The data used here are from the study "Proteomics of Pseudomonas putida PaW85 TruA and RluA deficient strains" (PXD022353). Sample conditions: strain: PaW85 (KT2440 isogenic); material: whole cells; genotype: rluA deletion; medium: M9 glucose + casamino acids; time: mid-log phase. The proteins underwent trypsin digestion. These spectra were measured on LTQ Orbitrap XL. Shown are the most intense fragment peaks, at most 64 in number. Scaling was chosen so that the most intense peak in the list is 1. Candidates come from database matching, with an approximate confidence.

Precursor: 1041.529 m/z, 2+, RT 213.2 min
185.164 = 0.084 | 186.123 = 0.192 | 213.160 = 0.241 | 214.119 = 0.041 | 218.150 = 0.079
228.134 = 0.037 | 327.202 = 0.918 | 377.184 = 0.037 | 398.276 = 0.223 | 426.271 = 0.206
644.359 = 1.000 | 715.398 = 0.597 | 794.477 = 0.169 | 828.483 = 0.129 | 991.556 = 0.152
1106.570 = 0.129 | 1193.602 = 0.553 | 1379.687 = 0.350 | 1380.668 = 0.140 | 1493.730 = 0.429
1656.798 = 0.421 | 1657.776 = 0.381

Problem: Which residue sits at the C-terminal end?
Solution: Lysine [K].

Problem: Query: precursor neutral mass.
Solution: Applying (m/z − 1.00728) × 2 yields 2081.043 Da.

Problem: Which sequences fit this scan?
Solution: {"VLNVYNWSDYIAPDTIAK": "99%"}

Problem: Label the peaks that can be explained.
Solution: a2 at 185.164 | internal-NV-CO at 186.123 | b2 at 213.160 | internal-NV at 214.119 | y2 at 218.150 | internal-LN at 228.134 | b3 at 327.202 | internal-NVY at 377.184 | a4 at 398.276 | b4 at 426.271 | y6 at 644.359 | y7 at 715.398 | y8 at 828.483 | y9 at 991.556 | y10 at 1106.570 | y11 at 1193.602 | y12 at 1379.687 | y13 at 1493.730 | y14 at 1656.798

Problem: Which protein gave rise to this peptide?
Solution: Spermidine/putrescine ABC transporter-periplasmic subunit (spuD, Q88CJ9), residues 27 to 44.

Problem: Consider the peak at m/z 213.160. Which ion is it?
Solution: mz=213.160; ion=b2; description=the first 2 residues (VL), charge 1+